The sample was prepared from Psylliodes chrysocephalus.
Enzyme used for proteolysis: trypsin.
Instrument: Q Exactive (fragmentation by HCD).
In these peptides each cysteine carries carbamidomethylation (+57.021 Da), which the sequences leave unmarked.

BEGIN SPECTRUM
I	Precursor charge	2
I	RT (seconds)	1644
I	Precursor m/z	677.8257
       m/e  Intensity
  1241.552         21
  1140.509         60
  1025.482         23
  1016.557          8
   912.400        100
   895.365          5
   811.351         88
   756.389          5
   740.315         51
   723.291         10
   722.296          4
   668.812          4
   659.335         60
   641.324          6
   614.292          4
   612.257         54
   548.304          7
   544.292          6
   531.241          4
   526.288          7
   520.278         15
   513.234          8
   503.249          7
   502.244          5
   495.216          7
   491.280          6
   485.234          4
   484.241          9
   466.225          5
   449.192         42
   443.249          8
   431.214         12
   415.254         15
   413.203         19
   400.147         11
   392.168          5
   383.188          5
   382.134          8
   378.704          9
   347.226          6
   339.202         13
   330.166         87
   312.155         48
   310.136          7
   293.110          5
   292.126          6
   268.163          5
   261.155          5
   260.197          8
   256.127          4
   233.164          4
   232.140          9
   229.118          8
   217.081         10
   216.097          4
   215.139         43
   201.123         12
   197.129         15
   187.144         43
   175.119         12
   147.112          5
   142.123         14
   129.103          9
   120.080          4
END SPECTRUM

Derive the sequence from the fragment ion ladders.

Given a precursor m/z of 677.8257 and a charge of 2+, the neutral mass equals 1353.637 Da.

y ions read from the C-terminal end; the starting point is water plus a proton (19.018):
y1 175.119: +156.101 = R
y2 232.140: +57.021 = G
y3 392.168: +160.028 = C(+57.02)
y4 449.192: +57.024 = G
y5 612.257: +163.065 = Y
y6 740.315: +128.058 = Q
y7 811.351: +71.036 = A
y8 912.400: +101.049 = T
y9 1025.482: +113.082 = L/I
y10 1140.509: +115.027 = D
y11 1241.552: +101.043 = T
Step from the last y ion to MH+: 113.09 = L/I

Stepping through the b ions from the N-terminus, beginning from a proton (1.007):
b2 215.139: +214.132 = a gap that may be L/I + T (this step gives no order)
b3 330.166: +115.027 = D
b4 443.249: +113.083 = L/I
b5 544.292: +101.043 = T

Sequence matched: ITDLTAQYGCGR (theoretical mass 1353.635 Da). The masses do not tell L from I, so that choice is not read from the ladders.

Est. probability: 0.99
Matched peaks:
ion	m/z
y8	912.400
y7	811.351
b3	330.166
y10	1140.509
y5	612.257
y6	740.315
b3-H2O	312.155
b2	215.139
a2	187.144
y4	449.192
y9	1025.482
y11	1241.552
b2-H2O	197.129
a4	415.254
y1	175.119
int. TDLT	431.214
int. DL-CO	201.123
int. TD	217.081
y6-NH3	723.291
y2	232.140
int. DL	229.118
b4	443.249
b5-H2O	526.288
b5	544.292
int. QY	292.126
y8-NH3	895.365
y3	392.168
prec-H2O^2	668.812